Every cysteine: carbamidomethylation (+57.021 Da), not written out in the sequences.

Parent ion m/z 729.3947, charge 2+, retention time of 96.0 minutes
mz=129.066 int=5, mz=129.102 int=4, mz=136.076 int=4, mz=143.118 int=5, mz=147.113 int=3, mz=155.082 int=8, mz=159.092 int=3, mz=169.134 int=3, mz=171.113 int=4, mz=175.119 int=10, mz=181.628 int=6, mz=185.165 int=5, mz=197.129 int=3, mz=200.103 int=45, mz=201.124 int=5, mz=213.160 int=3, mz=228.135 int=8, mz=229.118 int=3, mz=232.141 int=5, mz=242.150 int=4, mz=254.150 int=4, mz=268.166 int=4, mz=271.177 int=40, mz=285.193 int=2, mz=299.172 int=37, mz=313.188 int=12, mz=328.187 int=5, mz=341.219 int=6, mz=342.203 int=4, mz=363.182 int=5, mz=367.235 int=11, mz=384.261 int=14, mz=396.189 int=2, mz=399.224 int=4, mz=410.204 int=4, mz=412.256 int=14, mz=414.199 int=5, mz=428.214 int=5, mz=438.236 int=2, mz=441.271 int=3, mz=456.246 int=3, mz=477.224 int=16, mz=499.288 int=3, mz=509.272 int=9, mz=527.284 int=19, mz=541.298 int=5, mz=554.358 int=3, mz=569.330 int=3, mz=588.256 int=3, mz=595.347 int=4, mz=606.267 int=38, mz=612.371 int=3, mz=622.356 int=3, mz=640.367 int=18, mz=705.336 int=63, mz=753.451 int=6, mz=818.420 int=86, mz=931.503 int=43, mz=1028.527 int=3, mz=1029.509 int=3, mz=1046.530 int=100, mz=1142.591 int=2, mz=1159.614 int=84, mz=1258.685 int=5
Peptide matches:
- AGAVLDILVENMGR: high, 99%
Modifications: none
Formula: C62H108N18O20S
Theoretical neutral mass: 1456.7708 Da
Precursor mass error: +2.8 ppm
Intensity explained: 88%
Bonds covered: 12 of 13
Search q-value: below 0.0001
Observed mass: 1456.775 Da
Matched peaks: 175.119: y(1), 232.141: y(2), 363.182: y(3), 477.224: y(4), 606.267: y(5), 705.336: y(6), 818.420: y(7), 931.503: y(8), 1046.530: y(9), 1159.614: y(10), 1258.685: y(11), 129.066: b(2), 200.103: b(3), 299.172: b(4), 412.256: b(5), 527.284: b(6), 640.367: b(7), 753.451: b(8), 588.256: y(5)-H2O, 1028.527: y(9)-H2O, 1029.509: y(9)-NH3, 1142.591: y(10)-NH3, 509.272: b(6)-H2O, 622.356: b(7)-H2O, 271.177: a(4), 384.261: a(5), 499.288: a(6), 612.371: a(7), 143.118: AV-CO internal, 171.113: AV internal, 185.165: VL-CO internal, 201.124: LD-CO internal, 213.160: VL internal, 228.135: GAV internal, 229.118: LD internal, 328.187: VLD internal, 341.219: GAVL internal, 342.203: LDI internal, 399.224: AVLD internal, 441.271: VLDI internal, 456.246: LVEN internal

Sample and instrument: Sample from Cricetulus griseus. Protease: trypsin. Acquisition: HCD on Orbitrap Eclipse.